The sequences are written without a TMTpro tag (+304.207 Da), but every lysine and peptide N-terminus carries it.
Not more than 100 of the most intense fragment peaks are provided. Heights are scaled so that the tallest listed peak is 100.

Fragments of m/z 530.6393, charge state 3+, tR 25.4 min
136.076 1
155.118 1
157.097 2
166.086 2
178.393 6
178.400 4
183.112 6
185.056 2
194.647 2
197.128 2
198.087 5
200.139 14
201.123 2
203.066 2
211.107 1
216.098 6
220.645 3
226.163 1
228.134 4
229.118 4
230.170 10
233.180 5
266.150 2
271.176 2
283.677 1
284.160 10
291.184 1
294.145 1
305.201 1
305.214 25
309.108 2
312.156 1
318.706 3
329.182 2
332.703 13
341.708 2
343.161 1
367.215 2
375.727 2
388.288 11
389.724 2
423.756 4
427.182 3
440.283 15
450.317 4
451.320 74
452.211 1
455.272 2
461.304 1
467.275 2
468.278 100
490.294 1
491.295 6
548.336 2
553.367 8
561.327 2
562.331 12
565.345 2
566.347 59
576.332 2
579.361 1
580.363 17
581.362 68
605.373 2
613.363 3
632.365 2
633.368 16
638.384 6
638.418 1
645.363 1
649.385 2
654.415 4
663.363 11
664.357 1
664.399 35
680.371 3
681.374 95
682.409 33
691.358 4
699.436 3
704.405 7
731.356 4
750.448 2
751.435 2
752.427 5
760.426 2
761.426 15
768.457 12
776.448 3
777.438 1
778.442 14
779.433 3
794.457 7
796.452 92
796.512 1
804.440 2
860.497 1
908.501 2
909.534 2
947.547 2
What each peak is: 451.320 [y1], 226.163 [y1^2+], 566.347 [y2], 283.677 [y2^2+], 681.374 [y3], 794.457 [y4], 908.501 [y5], 468.278 [b1], 581.362 [b2], 682.409 [b3], 796.452 [b4], 909.534 [b5], 548.336 [y2-H2O], 663.363 [y3-H2O], 776.448 [y4-H2O], 777.438 [y4-NH3], 664.399 [b3-H2O], 778.442 [b4-H2O], 779.433 [b4-NH3], 440.283 [a1], 553.367 [a2], 654.415 [a3], 768.457 [a4], 198.087 [internal-TN-H2O], 200.139 [internal-NI-CO], 201.123 [internal-ID-CO], 216.098 [internal-TN], 228.134 [internal-NI], 229.118 [internal-ID], 329.182 [internal-LTN], 343.161 [internal-NID], 136.076 [imm. Y], 305.214 [tag ion]
Suggested sequence: YLTNIDDK [high, 99%]
Modified residues: only the fixed ones
Formula: C59[13C]14H118N12[15N]4O22
Mass error: +0.2 ppm
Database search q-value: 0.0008
Source protein: Hydroxymethylglutaryl-CoA synthase (ERG13, P54839)
Location: 475-482
Precursor neutral mass: 1588.896 Da

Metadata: Material from Saccharomyces cerevisiae was analysed. The digest was prepared with trypsin. Frag. method: HCD.